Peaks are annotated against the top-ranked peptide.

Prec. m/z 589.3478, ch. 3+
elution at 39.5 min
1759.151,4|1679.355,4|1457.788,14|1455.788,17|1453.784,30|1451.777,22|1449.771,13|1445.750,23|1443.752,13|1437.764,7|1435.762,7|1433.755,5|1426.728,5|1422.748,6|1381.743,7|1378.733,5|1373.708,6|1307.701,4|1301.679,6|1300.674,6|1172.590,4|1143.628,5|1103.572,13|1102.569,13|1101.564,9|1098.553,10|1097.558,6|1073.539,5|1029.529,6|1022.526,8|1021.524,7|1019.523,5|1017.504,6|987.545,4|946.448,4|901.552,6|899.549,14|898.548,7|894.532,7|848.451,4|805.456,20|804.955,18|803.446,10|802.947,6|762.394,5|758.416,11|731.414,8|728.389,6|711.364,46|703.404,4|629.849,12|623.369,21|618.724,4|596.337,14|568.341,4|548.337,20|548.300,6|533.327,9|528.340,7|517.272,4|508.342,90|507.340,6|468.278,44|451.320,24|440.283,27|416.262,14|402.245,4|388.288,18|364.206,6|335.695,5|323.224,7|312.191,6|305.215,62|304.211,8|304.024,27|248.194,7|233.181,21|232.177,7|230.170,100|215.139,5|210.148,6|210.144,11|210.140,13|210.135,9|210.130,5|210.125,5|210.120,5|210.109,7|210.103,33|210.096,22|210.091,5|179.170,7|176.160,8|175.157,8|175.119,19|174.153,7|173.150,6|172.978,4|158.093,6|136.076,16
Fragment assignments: 451.320 = y1 +K[+304.2071], 508.342 = y2 +G, 623.369 = y3 +D, 312.191 = y3 2+, 528.340 = y4 2+ +K[+304.2071], 468.278 = b1 +[+304.2071]-Y, 596.337 = b2 +Q, 711.364 = b3 +D, 629.849 = b5 2+ +K[+304.2071]D, 440.283 = a1, 568.341 = a2, 136.076 = immonium Y, 305.215 = intact tag
Match: [+304.2071]-YQDK[+304.2071]DGK[+304.2071] [almost certain]
Elemental formula: C60[13C]21H131N13[15N]6O23
Theoretical neutral mass: 1765.0192 Da
Backbone bonds with an ion: 6 of 6
Species: Rattus norvegicus
Precursor neutral mass: 1765.022 Da
Stretches of unproven order: none

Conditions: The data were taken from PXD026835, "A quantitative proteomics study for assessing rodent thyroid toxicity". The material is from Rattus norvegicus. Protease: trypsin. Acquisition details: instrument Q Exactive HF, fragmentation HCD.